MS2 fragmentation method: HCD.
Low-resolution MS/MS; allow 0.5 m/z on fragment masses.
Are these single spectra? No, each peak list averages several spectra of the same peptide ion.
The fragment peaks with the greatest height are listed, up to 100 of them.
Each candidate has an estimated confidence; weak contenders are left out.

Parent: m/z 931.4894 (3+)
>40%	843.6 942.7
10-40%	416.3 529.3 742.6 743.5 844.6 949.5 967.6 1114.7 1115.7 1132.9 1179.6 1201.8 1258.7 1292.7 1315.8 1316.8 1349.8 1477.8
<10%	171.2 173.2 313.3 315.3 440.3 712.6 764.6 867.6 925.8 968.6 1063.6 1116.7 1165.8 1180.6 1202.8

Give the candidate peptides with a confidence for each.
TDQAILSHTPDLGQGGSTAVTAILVNGR
Confidence: 0.99
Close rivals: -

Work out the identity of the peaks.
- b3^2+, 173.2
- b4, 416.3
- b5, 529.3
- y7, 742.6
- y7 isotope, 743.5
- y8, 843.6
- y8 isotope, 844.6
- y9, 942.7
- b9-18, 949.5
- b9, 967.6
- b9 isotope, 968.6
- y11, 1114.7
- y11 isotope, 1115.7
- y23^2+, 1132.9
- b24-18^2+, 1165.8
- b11, 1179.6
- b11 isotope, 1180.6
- y12, 1201.8
- y12 isotope, 1202.8
- y13, 1258.7
- b12, 1292.7
- y14, 1315.8
- y14 isotope, 1316.8
- b13, 1349.8
- b14, 1477.8

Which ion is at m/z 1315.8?
For m/z 1315.8, the assignment is y14: the last 14 residues (GGSTAVTAILVNGR), charge 1+.

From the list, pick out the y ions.
y7, y8, y9, y11, y12, y13, y14 and y23.

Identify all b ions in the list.
b3, b4, b5, b9, b11, b12, b13 and b14.